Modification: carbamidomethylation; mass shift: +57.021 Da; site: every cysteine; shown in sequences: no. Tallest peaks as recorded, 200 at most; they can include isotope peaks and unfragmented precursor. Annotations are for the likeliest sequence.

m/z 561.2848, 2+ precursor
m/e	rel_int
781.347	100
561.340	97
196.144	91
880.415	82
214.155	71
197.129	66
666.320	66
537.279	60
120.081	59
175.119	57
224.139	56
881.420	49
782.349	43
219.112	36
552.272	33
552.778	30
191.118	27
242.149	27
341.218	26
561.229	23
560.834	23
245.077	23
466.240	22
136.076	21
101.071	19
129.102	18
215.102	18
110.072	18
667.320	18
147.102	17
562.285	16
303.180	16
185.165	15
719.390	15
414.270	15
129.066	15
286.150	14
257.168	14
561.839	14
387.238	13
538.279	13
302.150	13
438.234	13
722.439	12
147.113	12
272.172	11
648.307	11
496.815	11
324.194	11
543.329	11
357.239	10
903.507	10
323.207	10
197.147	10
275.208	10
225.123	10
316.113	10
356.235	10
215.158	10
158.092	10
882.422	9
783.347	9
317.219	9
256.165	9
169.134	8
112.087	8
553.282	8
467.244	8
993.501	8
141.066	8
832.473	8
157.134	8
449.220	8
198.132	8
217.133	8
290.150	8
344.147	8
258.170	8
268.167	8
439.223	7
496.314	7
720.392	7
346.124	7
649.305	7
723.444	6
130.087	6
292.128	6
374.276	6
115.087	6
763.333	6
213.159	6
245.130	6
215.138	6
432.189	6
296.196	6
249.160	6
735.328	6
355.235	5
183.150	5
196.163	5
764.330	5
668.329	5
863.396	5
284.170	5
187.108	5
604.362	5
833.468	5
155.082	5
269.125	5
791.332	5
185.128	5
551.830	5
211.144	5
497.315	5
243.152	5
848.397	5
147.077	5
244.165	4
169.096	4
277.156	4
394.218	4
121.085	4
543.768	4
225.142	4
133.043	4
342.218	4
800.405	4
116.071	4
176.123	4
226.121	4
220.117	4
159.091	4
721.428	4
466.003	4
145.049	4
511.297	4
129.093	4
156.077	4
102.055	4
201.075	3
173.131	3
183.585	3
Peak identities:
ion	m/z
y1 +R	175.119
y2 +Q	303.180
y3 +Y	466.240
y4 +A	537.279
y5 +E	666.320
y6 +D	781.347
y7 +V	880.415
y8 +L	993.501
b2 +QL	242.149
b3 +V	341.218
y1-NH3	158.092
y2-NH3	286.150
y5-H2O	648.307
y6-H2O	763.333
y7-NH3	863.396
b2-H2O	224.139
b2-NH3	225.123
b3-H2O	323.207
b3-NH3	324.194
b4-H2O	438.234
b4-NH3	439.223
a1	101.071
a2	214.155
LV-CO internal	185.165
VD-CO internal	187.108
LV internal	213.159
VD internal	215.102
DE internal	245.077
YQ internal	292.128
DEA internal	316.113
VDE internal	344.147
Imm-E	102.055
Imm-R-NH3	112.087
Imm-Y	136.076
y1 M+1	176.123
a2 M+1	215.158
b2-H2O M+1	225.142
b2 M+1	243.152
b3 M+1	342.218
y3 M+1	467.244
y4 M+1	538.279
y5-H2O M+1	649.305
y5 M+1	667.320
y5 M+2	668.329
y6-H2O M+1	764.330
y6 M+1	782.349
y6 M+2	783.347
y7 M+1	881.420
y7 M+2	882.422
Peptide call: QLVDEAYQR
Confidence: 99%
Alternative assignments: -
Modified residues: none | Elemental formula: C48H76N14O17 | Theoretical neutral mass: 1120.5513 Da | Share of listed intensity explained: 48% | Bond coverage: 8 of 8 | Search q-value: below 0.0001 | Protein match: PPM-type phosphatase domain-containing protein (CHLRE_01g030200v5, A8HQG8) | Protein's organism: Chlamydomonas reinhardtii | Neutral mass: 1120.555 Da | Residues whose order the peaks leave open: none
Probable second peptide in the scan: FAAIDTEVKK, 2+, precursor 561.32. Ions: y1 147.113, b2 219.112, y2 275.208, b3 290.150, y3 374.276, y5 604.362, y6 719.390, y7 832.473

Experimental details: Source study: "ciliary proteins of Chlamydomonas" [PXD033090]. Species sampled: Chlamydomonas reinhardtii. Sample conditions: strain: 21gr (CC-1690, mt+); genotype: wild type; material: cilia. Protease: trypsin. The instrument in this experiment was Q Exactive HF; ions were fragmented by HCD.